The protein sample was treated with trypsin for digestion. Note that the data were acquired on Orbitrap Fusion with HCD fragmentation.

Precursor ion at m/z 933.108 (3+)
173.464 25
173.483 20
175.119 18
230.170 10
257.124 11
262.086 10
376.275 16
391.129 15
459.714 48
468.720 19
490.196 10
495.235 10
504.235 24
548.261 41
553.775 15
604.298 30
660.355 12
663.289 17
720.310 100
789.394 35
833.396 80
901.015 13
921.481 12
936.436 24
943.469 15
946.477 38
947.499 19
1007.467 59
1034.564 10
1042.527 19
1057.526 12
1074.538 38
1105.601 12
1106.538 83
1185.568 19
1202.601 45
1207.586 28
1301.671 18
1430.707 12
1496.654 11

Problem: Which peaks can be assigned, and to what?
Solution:
ion	m/z
y1 +R	175.119
y4 +NC[Carbamidomethyl]V	548.261
y5 +D	663.289
y6 +G	720.310
y7 +L	833.396
y8 +L	946.477
y9 +Q	1074.538
y10 +Q	1202.601
y11 +V	1301.671
y12 +E	1430.707
b5	660.355
b6 +E	789.394
b7 +M[Oxidation]	936.436
b8 +A	1007.467
b9 +V	1106.538
b10 +T	1207.586
b12 +C[Carbamidomethyl]E	1496.654
y10-NH3	1185.568
b8-CH4SO	943.469
int. QQ	257.124
int. TC[Carbamidomethyl]	262.086
int. TC[Carbamidomethyl]E	391.129
int. VTC[Carbamidomethyl]E	490.196
intact tag	230.170

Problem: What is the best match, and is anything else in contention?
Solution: [TMT6plex]-NSAGTEM[Oxidation]AVTC[Carbamidomethyl]EVQQLLGDNC[Carbamidomethyl]VR (confidence 0.99)